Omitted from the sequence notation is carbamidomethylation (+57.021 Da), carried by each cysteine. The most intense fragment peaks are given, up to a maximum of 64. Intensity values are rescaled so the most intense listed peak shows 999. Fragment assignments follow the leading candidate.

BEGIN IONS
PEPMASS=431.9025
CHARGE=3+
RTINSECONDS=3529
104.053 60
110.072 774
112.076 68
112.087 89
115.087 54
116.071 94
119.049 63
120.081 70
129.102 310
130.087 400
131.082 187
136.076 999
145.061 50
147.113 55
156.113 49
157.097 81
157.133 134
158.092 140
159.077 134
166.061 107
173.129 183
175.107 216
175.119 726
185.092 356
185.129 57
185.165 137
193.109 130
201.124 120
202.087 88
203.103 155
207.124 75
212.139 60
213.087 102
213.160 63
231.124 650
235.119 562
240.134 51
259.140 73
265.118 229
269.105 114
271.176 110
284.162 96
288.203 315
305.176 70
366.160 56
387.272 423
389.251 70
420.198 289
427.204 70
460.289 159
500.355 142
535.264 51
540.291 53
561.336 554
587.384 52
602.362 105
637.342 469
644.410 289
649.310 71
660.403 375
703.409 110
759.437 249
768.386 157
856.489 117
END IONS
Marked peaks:
175.119,y1
288.203,y2
387.272,y3
500.355,y4
587.384,y5
644.410,y6
759.437,y7
856.489,y8
535.264,b5
158.092,y1-NH3
271.176,y2-NH3
420.198,b4-H2O
145.061,a2
110.072,immonium H
112.087,immonium R-NH3
Interpretation: DGKHPDGSLVLR - high, 99%
Modified residues: none
Formula: C55H92N18O18
Theoretical neutral mass: 1292.6837 Da
Precursor error: +1.5 ppm
Share of listed intensity explained: 30%
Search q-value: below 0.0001
Protein match: Glutamine--tRNA ligase (glnS, Q7WGA6)
Species: Bordetella bronchiseptica
Precursor neutral mass: 1292.686 Da
Stretches of unproven order: D1-H4
Probable second peptide in the scan: YEPHMPLHDR/3 at m/z 432.21, with y3 427.204, y4 540.291, y5 637.342, y6 768.386

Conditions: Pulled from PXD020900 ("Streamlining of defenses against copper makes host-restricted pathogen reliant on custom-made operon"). Organism: Bordetella bronchiseptica. Recorded for this sample: material: cells; medium: Stainer-Scholte medium. enzyme=trypsin. The instrument used was Q Exactive.